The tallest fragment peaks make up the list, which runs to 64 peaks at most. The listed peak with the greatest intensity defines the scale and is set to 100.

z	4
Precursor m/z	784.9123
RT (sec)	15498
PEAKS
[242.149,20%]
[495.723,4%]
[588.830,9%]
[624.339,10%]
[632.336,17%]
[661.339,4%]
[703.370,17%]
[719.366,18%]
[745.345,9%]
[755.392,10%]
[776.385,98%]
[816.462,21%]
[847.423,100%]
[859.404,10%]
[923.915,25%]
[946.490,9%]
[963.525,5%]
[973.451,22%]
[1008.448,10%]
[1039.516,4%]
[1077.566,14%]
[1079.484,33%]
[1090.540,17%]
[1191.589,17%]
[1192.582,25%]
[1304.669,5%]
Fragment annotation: 242.149 -> b2+, 632.336 -> b5+, 703.370 -> b6+, 719.366 -> y6+, 776.385 -> y7+, 816.462 -> b7+, 847.423 -> y8+, 946.490 -> y9+, 963.525 -> b8+, 1077.566 -> b9+, 1090.540 -> y11+, 1191.589 -> y12+, 1304.669 -> y13+
Putative peptide: LQVQYALFNVATEQQVLTGSVAGSTDQLR - 0.90
Mods: none
Backbone bonds with an ion: 13 of 28
Species: Pseudomonas putida
Stretches of unproven order: L1-Q2, V3-Y5, V10-V16, G19-S20, S24-R29

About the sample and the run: In terms of species, the sample is from Pseudomonas putida KT2440. The enzyme used for digestion was trypsin. Recorded on LTQ Orbitrap XL.